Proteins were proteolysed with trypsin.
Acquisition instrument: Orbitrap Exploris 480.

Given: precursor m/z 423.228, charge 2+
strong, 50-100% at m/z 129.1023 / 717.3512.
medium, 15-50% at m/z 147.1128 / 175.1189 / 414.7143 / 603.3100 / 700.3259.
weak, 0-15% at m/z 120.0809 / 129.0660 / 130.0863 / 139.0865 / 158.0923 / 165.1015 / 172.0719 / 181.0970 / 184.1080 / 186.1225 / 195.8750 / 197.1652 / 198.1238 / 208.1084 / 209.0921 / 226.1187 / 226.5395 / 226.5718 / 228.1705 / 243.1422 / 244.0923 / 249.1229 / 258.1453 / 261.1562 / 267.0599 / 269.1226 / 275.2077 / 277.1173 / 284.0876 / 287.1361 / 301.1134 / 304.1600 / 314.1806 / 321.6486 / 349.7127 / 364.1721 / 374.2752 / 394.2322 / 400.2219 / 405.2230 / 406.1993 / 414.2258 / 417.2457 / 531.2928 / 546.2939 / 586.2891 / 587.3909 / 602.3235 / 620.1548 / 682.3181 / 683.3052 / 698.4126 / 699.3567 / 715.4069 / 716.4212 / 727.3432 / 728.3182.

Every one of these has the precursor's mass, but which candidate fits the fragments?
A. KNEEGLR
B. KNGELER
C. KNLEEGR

It is B, KNGELER.

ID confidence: high
Fragment matches:
m/z 158.0923: y1-NH3
m/z 172.0719: internal-NG
m/z 175.1189: y1
m/z 226.1187: b2-NH3
m/z 243.1422: b2
m/z 287.1361: y2-NH3
m/z 301.1134: internal-NGE
m/z 304.1600: y2
m/z 400.2219: y3-NH3
m/z 414.2258: precursor-H2O²⁺
m/z 414.7143: precursor-NH3²⁺
m/z 417.2457: y3
m/z 546.2939: y4
m/z 586.2891: y5-NH3
m/z 603.3100: y5
m/z 700.3259: y6-NH3
m/z 717.3512: y6